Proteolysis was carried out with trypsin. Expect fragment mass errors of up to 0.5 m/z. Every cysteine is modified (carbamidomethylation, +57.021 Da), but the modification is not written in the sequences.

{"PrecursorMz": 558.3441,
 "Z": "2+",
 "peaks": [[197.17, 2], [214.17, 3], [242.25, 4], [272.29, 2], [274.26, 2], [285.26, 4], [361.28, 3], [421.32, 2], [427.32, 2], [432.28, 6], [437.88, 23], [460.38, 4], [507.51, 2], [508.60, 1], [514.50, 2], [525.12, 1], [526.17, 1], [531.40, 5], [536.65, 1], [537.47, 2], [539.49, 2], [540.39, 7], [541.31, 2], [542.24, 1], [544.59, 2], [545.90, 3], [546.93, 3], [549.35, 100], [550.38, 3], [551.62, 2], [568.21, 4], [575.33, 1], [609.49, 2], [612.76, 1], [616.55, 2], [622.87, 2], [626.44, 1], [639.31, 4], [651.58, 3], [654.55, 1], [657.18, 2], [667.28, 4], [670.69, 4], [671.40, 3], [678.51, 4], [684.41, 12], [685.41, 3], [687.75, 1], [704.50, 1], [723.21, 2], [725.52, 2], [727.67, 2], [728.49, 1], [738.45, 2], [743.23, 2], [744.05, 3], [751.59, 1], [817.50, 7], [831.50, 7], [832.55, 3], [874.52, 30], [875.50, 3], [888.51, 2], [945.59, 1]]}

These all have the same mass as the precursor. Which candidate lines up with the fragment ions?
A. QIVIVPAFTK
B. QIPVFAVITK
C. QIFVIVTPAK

B, peptide QIPVFAVITK. b and y ions matched: 3 for A, 7 for B and 4 for C.

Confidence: almost certain
Peaks accounted for: y3 361.28, y4 460.38, y5 531.40, y6 678.51, y8 874.52, y8++ 437.88, b2 242.25, b4-NH3 421.32, b6-NH3 639.31, b7-NH3 738.45, a2 214.17, precursor-H2O++ 549.35, y8 M+1 875.50